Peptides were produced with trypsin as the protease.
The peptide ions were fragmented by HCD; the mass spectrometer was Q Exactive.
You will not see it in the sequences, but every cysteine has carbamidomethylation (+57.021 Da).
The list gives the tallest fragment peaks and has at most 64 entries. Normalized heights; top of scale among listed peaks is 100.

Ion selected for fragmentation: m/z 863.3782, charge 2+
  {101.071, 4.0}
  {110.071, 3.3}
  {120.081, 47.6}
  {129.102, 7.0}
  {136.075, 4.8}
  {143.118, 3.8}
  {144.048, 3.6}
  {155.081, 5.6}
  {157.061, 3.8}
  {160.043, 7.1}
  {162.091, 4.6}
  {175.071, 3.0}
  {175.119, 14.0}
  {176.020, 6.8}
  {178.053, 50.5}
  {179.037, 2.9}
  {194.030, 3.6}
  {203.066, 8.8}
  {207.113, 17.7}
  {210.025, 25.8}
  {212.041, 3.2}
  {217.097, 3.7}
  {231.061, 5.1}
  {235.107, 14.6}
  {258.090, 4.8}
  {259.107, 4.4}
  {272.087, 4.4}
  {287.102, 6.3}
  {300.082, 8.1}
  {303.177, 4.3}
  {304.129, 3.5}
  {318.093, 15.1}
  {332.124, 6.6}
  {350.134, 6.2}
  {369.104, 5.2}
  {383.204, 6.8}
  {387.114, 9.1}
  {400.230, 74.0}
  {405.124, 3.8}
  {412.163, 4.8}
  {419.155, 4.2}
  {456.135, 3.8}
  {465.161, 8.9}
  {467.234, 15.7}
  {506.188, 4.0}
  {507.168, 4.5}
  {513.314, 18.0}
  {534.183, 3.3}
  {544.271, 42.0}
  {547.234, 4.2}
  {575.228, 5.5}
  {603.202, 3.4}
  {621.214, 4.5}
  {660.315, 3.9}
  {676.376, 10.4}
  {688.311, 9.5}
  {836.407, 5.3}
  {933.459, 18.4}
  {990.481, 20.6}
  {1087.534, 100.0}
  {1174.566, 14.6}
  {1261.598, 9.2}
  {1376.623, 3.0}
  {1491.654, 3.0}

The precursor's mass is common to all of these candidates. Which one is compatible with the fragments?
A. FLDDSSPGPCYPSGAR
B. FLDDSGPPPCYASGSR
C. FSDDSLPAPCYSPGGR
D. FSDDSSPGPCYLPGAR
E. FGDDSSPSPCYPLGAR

Answer: D
For the b and y ions, the match counts are 2 for A, 1 for B, 8 for C, 18 for D and 7 for E.

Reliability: 99%
What each peak is:
- F immonium, 120.081
- Y immonium, 136.075
- int PG, 155.081
- int SS-H2O, 157.061
- int SS, 175.071
- y1, 175.119
- int SD, 203.066
- a2, 207.113
- b2-H2O, 217.097
- int DD, 231.061
- b2, 235.107
- int PC, 258.090
- int SDD-H2O, 300.082
- y3, 303.177
- int SDD, 318.093
- b3-H2O, 332.124
- b3, 350.134
- y4-NH3, 383.204
- y4, 400.230
- int SDDS, 405.124
- int PGPC, 412.163
- b4, 465.161
- y8^2, 467.234
- y5, 513.314
- b5-H2O, 534.183
- y10^2, 544.271
- int PGPCY, 575.228
- b6-H2O, 621.214
- y6, 676.376
- int PGPCYL, 688.311
- y7, 836.407
- y8, 933.459
- y9, 990.481
- y10, 1087.534
- y11, 1174.566
- y12, 1261.598
- y13, 1376.623
- y14, 1491.654